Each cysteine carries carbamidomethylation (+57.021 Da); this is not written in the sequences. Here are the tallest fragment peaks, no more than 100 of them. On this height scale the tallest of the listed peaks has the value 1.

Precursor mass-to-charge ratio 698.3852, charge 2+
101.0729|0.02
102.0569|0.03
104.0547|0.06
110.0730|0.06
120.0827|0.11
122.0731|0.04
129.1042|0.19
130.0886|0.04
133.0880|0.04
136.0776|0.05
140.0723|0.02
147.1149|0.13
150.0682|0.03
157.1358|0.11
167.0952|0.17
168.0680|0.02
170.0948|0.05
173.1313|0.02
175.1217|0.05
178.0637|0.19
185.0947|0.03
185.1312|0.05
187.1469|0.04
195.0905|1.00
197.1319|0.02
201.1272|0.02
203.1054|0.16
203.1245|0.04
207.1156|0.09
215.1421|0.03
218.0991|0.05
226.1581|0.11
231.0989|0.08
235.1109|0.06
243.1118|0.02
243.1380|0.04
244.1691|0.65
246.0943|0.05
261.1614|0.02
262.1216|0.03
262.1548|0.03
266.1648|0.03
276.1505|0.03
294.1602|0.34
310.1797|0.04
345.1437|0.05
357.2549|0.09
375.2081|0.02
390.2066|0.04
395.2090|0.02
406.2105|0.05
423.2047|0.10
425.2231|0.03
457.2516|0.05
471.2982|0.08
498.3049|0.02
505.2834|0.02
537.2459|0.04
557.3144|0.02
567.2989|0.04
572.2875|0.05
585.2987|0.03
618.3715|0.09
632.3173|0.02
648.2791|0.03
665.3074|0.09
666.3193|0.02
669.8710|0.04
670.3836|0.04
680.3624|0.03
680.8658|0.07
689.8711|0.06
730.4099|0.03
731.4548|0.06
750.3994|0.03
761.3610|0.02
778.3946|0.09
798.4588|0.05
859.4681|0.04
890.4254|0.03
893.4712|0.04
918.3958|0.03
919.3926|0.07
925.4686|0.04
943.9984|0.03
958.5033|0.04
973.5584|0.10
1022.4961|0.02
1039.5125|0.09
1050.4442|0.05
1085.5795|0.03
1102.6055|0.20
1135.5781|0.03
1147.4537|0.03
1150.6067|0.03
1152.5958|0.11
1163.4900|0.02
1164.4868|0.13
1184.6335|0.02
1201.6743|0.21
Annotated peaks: y1 (147.1149); y2 (244.1691); y3 (357.2549); y4 (471.2982); y5 (618.3715); y6 (731.4548); y8 (973.5584); y9 (1102.6055); y10 (1201.6743); y11++ (669.8710); b2 (195.0905); b3 (294.1602); b4 (423.2047); b5 (537.2459); b6 (665.3074); b7 (778.3946); b8 (925.4686); b9 (1039.5125); b10 (1152.5958); y1-H2O (129.1042); y1-NH3 (130.0886); y2-H2O (226.1581); y9-NH3 (1085.5795); b3-H2O (276.1505); b6-NH3 (648.2791); b7-NH3 (761.3610); b10-NH3 (1135.5781); a2 (167.0952); a3 (266.1648); a4 (395.2090); a7 (750.3994); prec-NH3++ (689.8711); int NQ (243.1118); int IF (261.1614); int FN (262.1216); int IFN (375.2081); immonium Q (101.0729); immonium E (102.0569); immonium H (110.0730); immonium F (120.0827)
Ranked matches:
1. GHVENQIFNLPK 99%
Mods: none; Molecular formula: C63H98N18O18; Precursor mass error: +18.0 ppm; Bond coverage: 11 of 11; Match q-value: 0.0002; Neutral mass: 1394.756 Da; Residues the ladder does not order: none

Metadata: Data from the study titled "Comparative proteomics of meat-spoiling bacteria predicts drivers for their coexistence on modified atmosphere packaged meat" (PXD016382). Sample conditions: material: bacterial cells; medium: meat simulation medium; time: exponential growth phase. The protease used was trypsin. The mass spectrometer used was Q Exactive HF-X, with HCD as the fragmentation method.